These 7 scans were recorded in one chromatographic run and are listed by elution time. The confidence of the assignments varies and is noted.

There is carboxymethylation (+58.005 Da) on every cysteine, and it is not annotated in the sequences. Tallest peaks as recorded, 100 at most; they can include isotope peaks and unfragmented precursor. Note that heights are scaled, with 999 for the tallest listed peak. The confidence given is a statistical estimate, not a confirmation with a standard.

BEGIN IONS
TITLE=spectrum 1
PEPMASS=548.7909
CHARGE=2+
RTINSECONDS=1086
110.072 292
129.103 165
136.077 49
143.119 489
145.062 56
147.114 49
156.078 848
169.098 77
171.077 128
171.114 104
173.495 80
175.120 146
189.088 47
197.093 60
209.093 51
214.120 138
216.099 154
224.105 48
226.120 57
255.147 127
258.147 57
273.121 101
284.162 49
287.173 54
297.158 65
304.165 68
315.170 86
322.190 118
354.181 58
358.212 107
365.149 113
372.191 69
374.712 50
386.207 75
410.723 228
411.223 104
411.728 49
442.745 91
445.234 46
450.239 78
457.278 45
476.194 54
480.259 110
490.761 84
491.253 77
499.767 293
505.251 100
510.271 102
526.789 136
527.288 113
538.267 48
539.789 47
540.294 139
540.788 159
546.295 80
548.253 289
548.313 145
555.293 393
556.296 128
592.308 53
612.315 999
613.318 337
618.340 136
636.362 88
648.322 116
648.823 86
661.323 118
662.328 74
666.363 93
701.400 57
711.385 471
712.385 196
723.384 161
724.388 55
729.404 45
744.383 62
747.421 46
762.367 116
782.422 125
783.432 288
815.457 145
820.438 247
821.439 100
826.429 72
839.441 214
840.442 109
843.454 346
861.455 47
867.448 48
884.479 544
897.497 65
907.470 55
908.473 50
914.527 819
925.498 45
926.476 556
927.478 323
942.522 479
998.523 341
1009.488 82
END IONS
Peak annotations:
  612.315 y6
  926.476 y10
  143.119 a2
  711.385 y7
  555.293 y5
  613.318 y6+i
  927.478 y10+i
  839.441 y9
  712.385 y7+i
  216.099 SGA internal
  175.120 y1
  556.296 y5+i
  255.147 y2-NH3
  782.422 y8
  840.442 y9+i
  358.212 a5
  171.114 b2
  315.170 b4
  386.207 b5
  297.158 b4-H2O
  258.147 b3
  287.173 a4
  538.267 y5-NH3
  539.789 precursor-H2O(2+)
Peptide matches:
  GISGAVGP(+15.99)P(+15.99)GPR [0.70]

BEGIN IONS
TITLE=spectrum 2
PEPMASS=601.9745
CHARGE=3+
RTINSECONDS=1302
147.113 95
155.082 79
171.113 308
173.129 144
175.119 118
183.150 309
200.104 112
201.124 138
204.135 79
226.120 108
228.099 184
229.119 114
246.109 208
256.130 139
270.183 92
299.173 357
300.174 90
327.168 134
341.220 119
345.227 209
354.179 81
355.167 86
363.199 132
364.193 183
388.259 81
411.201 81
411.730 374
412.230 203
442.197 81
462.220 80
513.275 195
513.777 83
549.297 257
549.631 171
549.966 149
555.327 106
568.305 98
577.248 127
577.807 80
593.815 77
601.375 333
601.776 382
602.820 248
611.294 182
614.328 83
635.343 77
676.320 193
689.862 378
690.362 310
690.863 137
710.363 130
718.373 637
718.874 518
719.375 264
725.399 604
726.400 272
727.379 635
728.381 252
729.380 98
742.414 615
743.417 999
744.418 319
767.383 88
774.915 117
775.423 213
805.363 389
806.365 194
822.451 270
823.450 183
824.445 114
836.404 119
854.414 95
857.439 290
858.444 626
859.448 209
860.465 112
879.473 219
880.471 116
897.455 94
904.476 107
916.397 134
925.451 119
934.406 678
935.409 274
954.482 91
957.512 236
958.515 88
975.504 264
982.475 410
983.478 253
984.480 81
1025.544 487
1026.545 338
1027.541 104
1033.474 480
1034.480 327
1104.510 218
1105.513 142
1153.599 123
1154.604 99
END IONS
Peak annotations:
  725.399 y7
  982.475 b11
  411.730 y8(2+)
  726.400 y7+i
  822.451 y8
  983.478 b11+i
  879.473 y9
  345.227 y3
  412.230 y8(2+)+i
  823.450 y8+i
  611.294 b6
  363.199 y7(2+)
  710.363 b7
  925.451 b10
  836.404 b9-H2O
  175.119 y1
  880.471 y9+i
  824.445 y8+2i
  555.327 y5
  854.414 b9
  897.455 a10
  954.482 a11
  767.383 b8
  984.480 b11+2i
Peptide matches:
  RGPNGEVGSAGPP(+15.99)GPP(+15.99)GLR [0.70]

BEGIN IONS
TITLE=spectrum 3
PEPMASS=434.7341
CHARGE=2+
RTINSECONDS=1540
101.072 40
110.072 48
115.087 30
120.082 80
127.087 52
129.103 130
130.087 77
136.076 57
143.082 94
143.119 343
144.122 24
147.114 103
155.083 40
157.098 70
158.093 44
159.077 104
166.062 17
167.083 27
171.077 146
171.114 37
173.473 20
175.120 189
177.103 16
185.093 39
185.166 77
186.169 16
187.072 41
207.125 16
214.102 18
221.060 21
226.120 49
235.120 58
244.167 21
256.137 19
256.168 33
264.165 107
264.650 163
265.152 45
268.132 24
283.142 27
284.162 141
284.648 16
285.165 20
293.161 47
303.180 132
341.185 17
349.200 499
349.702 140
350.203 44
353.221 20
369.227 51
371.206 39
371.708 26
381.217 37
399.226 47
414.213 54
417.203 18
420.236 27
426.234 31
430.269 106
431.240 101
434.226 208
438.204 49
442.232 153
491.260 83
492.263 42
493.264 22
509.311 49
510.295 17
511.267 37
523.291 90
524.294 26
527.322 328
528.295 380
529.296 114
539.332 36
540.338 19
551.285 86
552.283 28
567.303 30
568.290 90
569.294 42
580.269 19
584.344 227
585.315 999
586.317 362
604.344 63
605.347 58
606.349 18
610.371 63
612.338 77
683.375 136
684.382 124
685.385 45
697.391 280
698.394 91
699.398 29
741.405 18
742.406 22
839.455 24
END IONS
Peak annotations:
  585.315 y6
  528.295 y5
  586.317 y6+i
  175.120 y1
  264.650 y5(2+)
  284.162 b3
  303.180 y3
  529.296 y5+i
  431.240 y4
  568.290 y6-NH3
  157.098 a2
  414.213 y4-NH3
  293.161 y6(2+)
  265.152 y5(2+)+i
  158.093 y1-NH3
  569.294 y6-NH3+i
  101.072 immonium Q
  185.093 b2
  511.267 y5-NH3
  256.168 a3
  167.083 b2-H2O
  283.142 GPQ internal
  353.221 VVGP internal
  285.165 b3+i
  256.137 y5-NH3(2+)
  341.185 b4
  284.648 y6-NH3(2+)
Peptide matches:
  (+27.99)-GVVGPQGAR [0.90]
Calculated mass: 867.4563 Da

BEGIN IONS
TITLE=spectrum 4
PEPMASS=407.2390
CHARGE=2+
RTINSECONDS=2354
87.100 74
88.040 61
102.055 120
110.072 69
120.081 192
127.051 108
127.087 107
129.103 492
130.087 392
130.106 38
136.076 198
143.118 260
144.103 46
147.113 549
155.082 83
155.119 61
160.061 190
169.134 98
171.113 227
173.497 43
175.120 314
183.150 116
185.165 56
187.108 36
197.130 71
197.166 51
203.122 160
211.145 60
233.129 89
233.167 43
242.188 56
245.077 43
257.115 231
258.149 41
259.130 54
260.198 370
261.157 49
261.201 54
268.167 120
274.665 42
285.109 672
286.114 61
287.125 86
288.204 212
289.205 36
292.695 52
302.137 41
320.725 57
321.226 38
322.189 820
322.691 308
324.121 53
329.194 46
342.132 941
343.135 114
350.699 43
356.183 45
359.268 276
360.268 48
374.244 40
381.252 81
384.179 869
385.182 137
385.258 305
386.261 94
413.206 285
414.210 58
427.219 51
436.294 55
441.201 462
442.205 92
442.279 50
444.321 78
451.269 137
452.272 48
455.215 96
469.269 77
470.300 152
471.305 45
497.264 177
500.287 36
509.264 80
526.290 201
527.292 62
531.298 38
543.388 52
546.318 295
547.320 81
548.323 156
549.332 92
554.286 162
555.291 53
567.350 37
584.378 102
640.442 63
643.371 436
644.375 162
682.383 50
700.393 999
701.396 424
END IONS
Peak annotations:
  342.132 b3
  147.113 y1
  129.103 y1-H2O
  130.087 y1-NH3
  260.198 y2
  359.268 y3
  526.290 a5
  554.286 b5
  102.055 immonium E
  343.135 b3+i
  455.215 b4
  527.292 a5+i
  242.188 y2-H2O
  261.201 y2+i
  324.121 b3-H2O
  555.291 b5+i
  427.219 a4
  360.268 y3+i
  245.077 b2
  130.106 y1-H2O+i
Peptide matches:
  (+27.99)-ESPLVLK [0.35]
  PEDVLLK [0.35]
  LPDDLLK [0.05]
  ES(+27.99)PLVLK [0.05]

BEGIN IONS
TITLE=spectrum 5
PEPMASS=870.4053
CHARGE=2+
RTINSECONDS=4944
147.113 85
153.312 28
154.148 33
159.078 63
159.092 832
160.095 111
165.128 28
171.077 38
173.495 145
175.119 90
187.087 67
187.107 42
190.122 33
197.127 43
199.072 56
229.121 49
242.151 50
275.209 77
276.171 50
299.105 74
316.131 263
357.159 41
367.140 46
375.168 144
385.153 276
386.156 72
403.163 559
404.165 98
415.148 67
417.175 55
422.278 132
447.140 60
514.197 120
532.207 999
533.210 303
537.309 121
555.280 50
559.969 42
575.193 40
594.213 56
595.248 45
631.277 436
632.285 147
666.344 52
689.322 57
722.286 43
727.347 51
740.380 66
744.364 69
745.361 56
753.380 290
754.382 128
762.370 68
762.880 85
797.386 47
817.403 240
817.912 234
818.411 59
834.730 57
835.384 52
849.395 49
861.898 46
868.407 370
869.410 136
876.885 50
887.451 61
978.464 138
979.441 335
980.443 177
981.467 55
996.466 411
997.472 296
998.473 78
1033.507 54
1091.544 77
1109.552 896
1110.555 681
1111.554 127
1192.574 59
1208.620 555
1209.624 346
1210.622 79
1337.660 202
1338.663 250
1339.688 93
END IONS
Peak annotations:
  532.207 b4
  1109.552 y9
  159.092 immonium W
  1110.555 y9+i
  403.163 b3
  1208.620 y10
  631.277 b5
  996.466 y8
  868.407 y7
  1209.624 y10+i
  979.441 y8-NH3
  533.210 b4+i
  997.472 y8+i
  753.380 y6
  385.153 b3-H2O
  316.131 WE internal
  1338.663 y11+i
  1337.660 y11
  980.443 y8-NH3+i
  632.285 b5+i
  375.168 a3
  978.464 y8-H2O
  869.410 y7+i
  422.278 y3
  754.382 y6+i
  1111.554 y9+2i
  537.309 y4
  514.197 b4-H2O
  160.095 immonium W+i
  404.165 b3+i
  147.113 y1
  1210.622 y10+2i
  998.473 y8+2i
  1091.544 y9-H2O
  275.209 y2
  386.156 b3-H2O+i
  744.364 b6
  762.370 y12(2+)
  447.140 DSED internal
  199.072 b2-H2O
  745.361 b6+i
  417.175 TWE internal
  666.344 y5
  276.171 FK internal
  242.151 IQ internal
  555.280 y9(2+)
  229.121 EV internal
  861.898 precursor-NH3(2+)
Peptide matches:
  (+27.99)-STWEVIQDSEDFKK [0.85]
Calculated mass: 1738.8050 Da

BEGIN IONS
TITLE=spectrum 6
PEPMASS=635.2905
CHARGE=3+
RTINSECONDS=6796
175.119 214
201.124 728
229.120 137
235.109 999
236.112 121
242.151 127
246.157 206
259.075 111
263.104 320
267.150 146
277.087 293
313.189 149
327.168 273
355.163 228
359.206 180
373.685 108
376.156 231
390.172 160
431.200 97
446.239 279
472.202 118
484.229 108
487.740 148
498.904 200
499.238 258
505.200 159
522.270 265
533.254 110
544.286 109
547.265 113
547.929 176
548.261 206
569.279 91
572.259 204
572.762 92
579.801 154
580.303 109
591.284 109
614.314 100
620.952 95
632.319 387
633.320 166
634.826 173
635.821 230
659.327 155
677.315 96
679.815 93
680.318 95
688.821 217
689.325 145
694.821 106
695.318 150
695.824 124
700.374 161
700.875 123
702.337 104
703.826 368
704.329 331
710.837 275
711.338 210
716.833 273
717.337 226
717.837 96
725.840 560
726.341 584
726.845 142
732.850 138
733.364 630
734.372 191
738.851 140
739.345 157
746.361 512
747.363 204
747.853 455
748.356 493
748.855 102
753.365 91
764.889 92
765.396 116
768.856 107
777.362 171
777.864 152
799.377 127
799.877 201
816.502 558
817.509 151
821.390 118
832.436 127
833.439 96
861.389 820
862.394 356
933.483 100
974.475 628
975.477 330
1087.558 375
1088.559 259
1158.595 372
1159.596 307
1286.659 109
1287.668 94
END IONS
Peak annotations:
  235.109 a2
  733.364 y6
  748.356 y13(2+)+i
  747.853 y13(2+)
  632.319 y5
  263.104 b2
  446.239 y4
  499.238 y13(3+)+i
  175.119 y1
  548.261 y14(3+)+i
  498.904 y13(3+)
  734.372 y6+i
  359.206 y3
  547.929 y14(3+)
  633.320 y5+i
  739.345 y13-NH3(2+)
  738.851 y13-H2O(2+)
  832.436 y7
  236.112 a2+i
  821.390 y14(2+)
  748.855 y13(2+)+2i
  933.483 y8
  833.439 y7+i
Peptide matches:
  DFFPSEPLTVTWSPSR, carrying a calcium ion in place of two protons (+37.947 Da) at an undetermined site [0.90]

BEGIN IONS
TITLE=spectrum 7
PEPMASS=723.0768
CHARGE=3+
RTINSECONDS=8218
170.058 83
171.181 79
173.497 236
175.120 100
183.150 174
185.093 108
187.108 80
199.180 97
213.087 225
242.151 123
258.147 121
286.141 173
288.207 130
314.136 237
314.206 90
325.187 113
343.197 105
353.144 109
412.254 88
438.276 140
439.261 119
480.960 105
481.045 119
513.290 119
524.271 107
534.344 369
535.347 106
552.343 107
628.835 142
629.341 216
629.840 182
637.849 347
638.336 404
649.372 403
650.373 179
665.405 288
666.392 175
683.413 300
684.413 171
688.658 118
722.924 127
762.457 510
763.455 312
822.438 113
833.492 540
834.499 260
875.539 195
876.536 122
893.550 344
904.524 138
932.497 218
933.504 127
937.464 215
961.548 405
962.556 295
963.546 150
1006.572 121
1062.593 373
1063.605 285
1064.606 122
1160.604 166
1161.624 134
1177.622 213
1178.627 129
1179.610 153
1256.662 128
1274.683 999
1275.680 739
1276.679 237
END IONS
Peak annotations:
  1274.683 y12
  1275.680 y12+i
  833.492 y7
  762.457 y6
  961.548 y9
  649.372 y5
  1062.593 y10
  534.344 y4
  637.849 y12(2+)
  893.550 b9
  763.455 y6+i
  683.413 b7
  962.556 y9+i
  665.405 b7-H2O
  1063.605 y10+i
  834.499 y7+i
  1276.679 y12+2i
  314.136 PN(+0.98)T internal
  213.087 PN(+0.98) internal
  629.341 y12-H2O(2+)+i
  1177.622 y11
  875.539 b9-H2O
  629.840 y12-H2O(2+)+2i
  650.373 y5+i
  666.392 b7-NH3
  684.413 b7+i
  1160.604 y11-NH3
  963.546 y19(2+)
  628.835 y12-H2O(2+)
  438.276 b4-H2O
  904.524 y8
  288.207 y2
  1178.627 y11+i
  1256.662 y12-H2O
  242.151 b2
  1064.606 y10+2i
  876.536 b9-H2O+i
  439.261 b4-NH3
  325.187 y5(2+)
  185.093 PN(+0.98)-CO internal
  524.271 PIPN(+0.98)T internal
  552.343 b5-NH3
  535.347 y4+i
  343.197 b3
  175.120 y1
Peptide matches:
  QLTLLGGPIPN(+0.98)TGAALDFVLR [0.99]
Calculated mass: 2166.2049 Da

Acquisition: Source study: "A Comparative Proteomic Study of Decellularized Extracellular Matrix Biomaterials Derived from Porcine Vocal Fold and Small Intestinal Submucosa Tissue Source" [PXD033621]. The sample originates from Sus scrofa. Conditions of this sample: material: vocal fold; treatment: decellularized. Protein digestion was performed with trypsin. Instrument for these spectra: Orbitrap Fusion.